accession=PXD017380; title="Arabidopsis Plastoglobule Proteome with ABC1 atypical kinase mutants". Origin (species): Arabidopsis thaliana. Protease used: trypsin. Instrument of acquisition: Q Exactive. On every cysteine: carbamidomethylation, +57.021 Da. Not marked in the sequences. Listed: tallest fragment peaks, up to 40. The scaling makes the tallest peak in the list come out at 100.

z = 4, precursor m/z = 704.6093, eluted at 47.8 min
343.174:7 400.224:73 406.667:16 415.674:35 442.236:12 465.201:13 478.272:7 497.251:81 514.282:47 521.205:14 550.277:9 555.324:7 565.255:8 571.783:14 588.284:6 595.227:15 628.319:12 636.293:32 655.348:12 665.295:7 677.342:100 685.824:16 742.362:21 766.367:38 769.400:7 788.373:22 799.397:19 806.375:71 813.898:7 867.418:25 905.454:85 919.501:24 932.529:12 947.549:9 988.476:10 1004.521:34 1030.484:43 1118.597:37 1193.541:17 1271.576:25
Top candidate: DVLNILHNLQGDLVGADVVEYNPQR plus an aluminium ion in place of three protons (+23.958 Da), site not determined
Conf.: 0.90
Other candidates: -
Assignments:
- y(3), 400.22
- b(4), 442.24
- y(4)-NH3, 497.25
- y(4), 514.28
- b(5), 555.32
- y(11) 2+, 636.29
- y(5), 677.34
- y(12) 2+, 685.82
- y(13) 2+, 742.36
- y(6)-H2O, 788.37
- y(6), 806.38
- y(7), 905.45
- b(8), 919.50
- y(8), 1004.52
- y(11), 1271.58